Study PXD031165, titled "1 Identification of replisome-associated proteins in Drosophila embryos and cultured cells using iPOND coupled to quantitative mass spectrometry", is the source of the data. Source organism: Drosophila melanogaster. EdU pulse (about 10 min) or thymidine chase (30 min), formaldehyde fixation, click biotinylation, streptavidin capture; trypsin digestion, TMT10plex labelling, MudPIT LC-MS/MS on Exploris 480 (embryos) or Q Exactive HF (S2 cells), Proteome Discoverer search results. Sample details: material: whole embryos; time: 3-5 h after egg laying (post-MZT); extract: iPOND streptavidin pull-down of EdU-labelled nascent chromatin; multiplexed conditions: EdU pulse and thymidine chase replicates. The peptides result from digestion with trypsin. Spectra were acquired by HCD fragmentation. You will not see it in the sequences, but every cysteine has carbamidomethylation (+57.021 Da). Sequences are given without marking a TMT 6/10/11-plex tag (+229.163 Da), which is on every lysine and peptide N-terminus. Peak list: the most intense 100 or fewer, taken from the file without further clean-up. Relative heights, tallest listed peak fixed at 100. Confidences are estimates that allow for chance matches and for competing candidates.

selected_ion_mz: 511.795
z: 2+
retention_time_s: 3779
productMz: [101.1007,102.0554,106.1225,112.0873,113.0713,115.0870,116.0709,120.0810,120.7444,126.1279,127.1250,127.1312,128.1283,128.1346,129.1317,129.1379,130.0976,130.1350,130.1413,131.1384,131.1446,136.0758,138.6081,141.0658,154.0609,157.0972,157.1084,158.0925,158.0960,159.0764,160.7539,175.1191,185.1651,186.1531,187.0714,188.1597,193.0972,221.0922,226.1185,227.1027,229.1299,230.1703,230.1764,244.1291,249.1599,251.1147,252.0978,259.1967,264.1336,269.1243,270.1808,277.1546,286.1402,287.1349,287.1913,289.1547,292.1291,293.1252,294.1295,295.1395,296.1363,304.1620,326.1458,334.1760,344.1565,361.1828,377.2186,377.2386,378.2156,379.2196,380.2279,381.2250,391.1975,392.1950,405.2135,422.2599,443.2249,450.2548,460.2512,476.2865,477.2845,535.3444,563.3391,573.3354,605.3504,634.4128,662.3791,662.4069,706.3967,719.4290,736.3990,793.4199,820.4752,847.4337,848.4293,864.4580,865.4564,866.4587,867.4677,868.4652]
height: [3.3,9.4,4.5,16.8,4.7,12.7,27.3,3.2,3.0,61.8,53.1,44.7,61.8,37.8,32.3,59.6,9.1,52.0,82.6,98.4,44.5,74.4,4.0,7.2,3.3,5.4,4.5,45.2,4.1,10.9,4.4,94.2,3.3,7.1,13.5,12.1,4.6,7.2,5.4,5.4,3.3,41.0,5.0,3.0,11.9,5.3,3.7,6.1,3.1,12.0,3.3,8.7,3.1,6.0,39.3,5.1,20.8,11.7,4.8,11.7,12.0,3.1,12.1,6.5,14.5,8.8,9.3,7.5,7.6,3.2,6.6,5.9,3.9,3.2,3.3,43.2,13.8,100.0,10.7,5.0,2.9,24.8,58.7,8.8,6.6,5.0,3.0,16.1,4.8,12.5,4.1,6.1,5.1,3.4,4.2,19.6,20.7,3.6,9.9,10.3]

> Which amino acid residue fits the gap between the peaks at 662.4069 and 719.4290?
Subtraction gives 57.0221, which matches the residue mass of glycine (G) (57.0215).

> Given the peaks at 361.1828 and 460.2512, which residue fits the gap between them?
The match is valine (V): gap 99.0684, residue mass 99.0684.

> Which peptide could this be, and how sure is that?
GYIVGER
Confidence: 99%
Alternative assignments: n/a

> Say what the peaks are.
102.0554 -> imm E | 112.0873 -> imm R-NH3 | 126.1279 -> tag reporter | 127.1250 -> tag reporter | 127.1312 -> tag reporter | 128.1283 -> tag reporter | 128.1346 -> tag reporter | 129.1317 -> tag reporter | 129.1379 -> tag reporter | 130.1350 -> tag reporter | 130.1413 -> tag reporter | 131.1384 -> tag reporter | 131.1446 -> tag reporter | 136.0758 -> imm Y | 157.0972 -> int VG | 157.1084 -> y1-H2O | 158.0925 -> y1-NH3 | 159.0764 -> int GE-CO | 175.1191 -> y1 | 187.0714 -> int GE | 230.1703 -> intact tag | 249.1599 -> int YI-CO | 259.1967 -> a1 | 270.1808 -> int IVG | 277.1546 -> int YI | 286.1402 -> int VGE | 287.1349 -> y2-NH3 | 287.1913 -> b1 | 304.1620 -> y2 | 344.1565 -> y3-NH3 | 361.1828 -> y3 | 422.2599 -> a2 | 443.2249 -> y4-NH3 | 450.2548 -> b2 | 460.2512 -> y4 | 535.3444 -> a3 | 563.3391 -> b3 | 573.3354 -> y5 | 634.4128 -> a4 | 662.4069 -> b4 | 719.4290 -> b5 | 736.3990 -> y6